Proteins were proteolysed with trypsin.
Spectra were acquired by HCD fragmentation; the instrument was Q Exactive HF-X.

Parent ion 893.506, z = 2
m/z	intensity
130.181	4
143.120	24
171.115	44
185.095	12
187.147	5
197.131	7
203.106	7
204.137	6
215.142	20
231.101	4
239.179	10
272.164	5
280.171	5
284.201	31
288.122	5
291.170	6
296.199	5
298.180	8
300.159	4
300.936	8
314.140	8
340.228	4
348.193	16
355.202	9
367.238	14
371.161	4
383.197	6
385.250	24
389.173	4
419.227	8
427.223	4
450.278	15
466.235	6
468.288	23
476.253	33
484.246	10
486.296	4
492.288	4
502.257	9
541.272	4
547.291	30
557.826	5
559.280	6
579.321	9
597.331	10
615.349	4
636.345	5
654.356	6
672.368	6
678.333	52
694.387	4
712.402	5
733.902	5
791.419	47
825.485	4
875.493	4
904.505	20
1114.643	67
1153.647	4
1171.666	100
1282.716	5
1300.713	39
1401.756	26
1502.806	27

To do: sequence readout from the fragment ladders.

With a charge of 2+, the precursor at m/z 893.506 amounts to 1784.997 Da as a neutral molecule.

With water plus a proton (19.018) as the starting point, the y ladder from the C-terminus reads:
y2 204.137: +185.119 = a gap, perhaps G + K
y3 291.170: +87.033 = S
y4 348.193: +57.023 = G
y5 419.227: +71.034 = A
y6 476.253: +57.026 = G
y7 547.291: +71.038 = A
y8 678.333: +131.042 = M
y9 791.419: +113.086 = L/I
y10 904.505: +113.086 = L/I
y12 1114.643: +210.138 = a gap, perhaps L/I + P
y13 1171.666: +57.023 = G
y14 1300.713: +129.047 = E
y15 1401.756: +101.043 = T
y16 1502.806: +101.050 = T
Last y ion to whole peptide (MH+): 283.20 = a gap (residues unknown)

b ions read from the N-terminal end; the starting point is a proton (1.007):
b2 171.115: +170.108 = a gap, perhaps A + V, or G + L/I
b3 284.201: +113.086 = L/I
b4 385.250: +101.049 = T
b5 486.296: +101.046 = T
b6 615.349: +129.053 = E
b7 672.368: +57.019 = G

Combined: [gap 170.108]LTTEG[gap 210.138]LLMAGAGS[gap 185.119]. These steps give only the mass of each gap. L = Leu or Ile.

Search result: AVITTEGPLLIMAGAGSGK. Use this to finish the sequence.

Gap 170.108 -> AV (170.106)
Gap 210.138 -> PL (210.137)
Gap 185.119 -> GK (185.116)
Peptide mass: 1784.971 Da (calculated).

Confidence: firm, 99%
Peak annotations:
1171.666,y13+
1114.643,y12+
678.333,y8+
791.419,y9+
171.115,b2+
1300.713,y14+
476.253,y6+
284.201,b3+
547.291,y7+
1502.806,y16+
1401.756,y15+
385.250,b4+
143.120,a2+
468.288,b5-H2O+
215.142,internal-IT
904.505,y10+
348.193,y4+
367.238,b4-H2O+
185.095,internal-TT-H2O
597.331,b6-H2O+
419.227,y5+
197.131,internal-IT-H2O
203.106,internal-TT
204.137,y2+
672.368,b7+
291.170,y3+
654.356,b7-H2O+
288.122,internal-TEG
187.147,internal-IT-CO
557.826,y12++
615.349,b6+
389.173,internal-TTEG
486.296,b5+
1153.647,y13-H2O+
231.101,internal-TE